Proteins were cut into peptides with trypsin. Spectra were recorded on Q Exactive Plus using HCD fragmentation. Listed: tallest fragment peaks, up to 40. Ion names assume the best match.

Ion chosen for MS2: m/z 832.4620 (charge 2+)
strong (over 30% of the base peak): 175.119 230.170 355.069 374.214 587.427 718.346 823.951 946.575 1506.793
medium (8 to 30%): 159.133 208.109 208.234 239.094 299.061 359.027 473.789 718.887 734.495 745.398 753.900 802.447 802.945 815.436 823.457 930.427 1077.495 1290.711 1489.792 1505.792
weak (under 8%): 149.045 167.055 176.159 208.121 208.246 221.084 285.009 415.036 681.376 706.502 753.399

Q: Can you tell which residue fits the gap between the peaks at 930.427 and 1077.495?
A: gap=147.068; residue=phenylalanine (F); residue mass=147.068

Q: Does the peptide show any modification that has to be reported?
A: Yes. The peptide carries the following: a TMT 6/10/11-plex tag on the N-terminus and a TMT 6/10/11-plex tag on K1.

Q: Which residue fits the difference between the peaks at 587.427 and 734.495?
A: The spacing of 147.068 matches phenylalanine (F), whose residue mass is 147.068.

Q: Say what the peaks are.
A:
  175.119 y1 +R
  374.214 y3 +AQ
  718.346 y6 +SQE
  930.427 y8 +PD
  1077.495 y9 +F
  587.427 b1 +[TMT6plex]-K[TMT6plex]
  734.495 b2 +F
  946.575 b4 +PD
  1290.711 b7 +SQE
  681.376 b8(2+) +A
  1489.792 b9 +Q
  745.398 b9(2+)
  706.502 a2
  823.457 p-18(2+)
  823.951 p-17(2+)
  230.170 tag ion

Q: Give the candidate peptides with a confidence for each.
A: [TMT6plex]-K[TMT6plex]FPDSQEAQR, 99%